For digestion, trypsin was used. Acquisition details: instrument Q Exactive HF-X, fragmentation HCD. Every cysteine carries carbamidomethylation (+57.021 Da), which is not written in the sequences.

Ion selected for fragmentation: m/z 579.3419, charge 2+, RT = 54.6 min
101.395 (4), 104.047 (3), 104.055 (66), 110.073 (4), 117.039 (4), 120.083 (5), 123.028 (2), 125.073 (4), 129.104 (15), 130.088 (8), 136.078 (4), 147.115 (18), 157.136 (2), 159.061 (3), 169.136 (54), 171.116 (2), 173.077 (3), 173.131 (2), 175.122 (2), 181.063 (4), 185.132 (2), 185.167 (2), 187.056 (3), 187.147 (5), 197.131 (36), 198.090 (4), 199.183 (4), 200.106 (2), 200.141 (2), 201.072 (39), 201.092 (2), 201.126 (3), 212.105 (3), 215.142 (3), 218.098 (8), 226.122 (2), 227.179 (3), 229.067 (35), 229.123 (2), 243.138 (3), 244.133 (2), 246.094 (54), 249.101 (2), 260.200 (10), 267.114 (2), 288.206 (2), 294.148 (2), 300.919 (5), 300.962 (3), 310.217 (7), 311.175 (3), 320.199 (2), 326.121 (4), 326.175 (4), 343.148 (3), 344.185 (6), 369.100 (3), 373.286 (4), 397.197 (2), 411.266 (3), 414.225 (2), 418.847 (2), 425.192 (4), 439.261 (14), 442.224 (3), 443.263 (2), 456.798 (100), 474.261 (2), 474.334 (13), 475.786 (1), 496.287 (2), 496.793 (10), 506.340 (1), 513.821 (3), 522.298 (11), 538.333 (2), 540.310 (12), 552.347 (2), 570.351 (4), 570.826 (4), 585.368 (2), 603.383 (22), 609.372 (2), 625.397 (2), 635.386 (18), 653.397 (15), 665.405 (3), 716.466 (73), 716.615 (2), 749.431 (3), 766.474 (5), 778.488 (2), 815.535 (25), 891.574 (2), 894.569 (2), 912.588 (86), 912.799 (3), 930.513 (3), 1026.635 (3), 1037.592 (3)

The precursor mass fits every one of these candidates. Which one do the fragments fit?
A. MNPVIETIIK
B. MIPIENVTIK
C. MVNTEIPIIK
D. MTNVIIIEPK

It is A, MNPVIETIIK. Matches (b and y ions) = 13 for A, 4 for B, 5 for C and 3 for D.

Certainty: high, 99%
Fragment matches: y1 147.12, y2 260.20, y3 373.29, y4 474.33, y5 603.38, y6 716.47, y7 815.54, y8 912.59, y8 2+ 456.80, y9 1026.64, y9 2+ 513.82, b2 246.09, b3 343.15, y1-H2O 129.10, y1-NH3 130.09, y5-H2O 585.37, b2-NH3 229.07, b3-NH3 326.12, b4-NH3 425.19, a2 218.10, p-NH3 2+ 570.83, int(PV-CO) 169.14, int(TI-CO) 187.15, int(PV) 197.13, int(II-CO) 199.18, int(NP) 212.11, int(TI) 215.14, int(II) 227.18, int(IE) 243.14, int(PVI) 310.22, int(NPV) 311.18, int(IET-H2O) 326.18, int(IET) 344.19, int(PVIE) 439.26, int(PVIET) 540.31, int(PVIETI) 653.40, imm M 104.06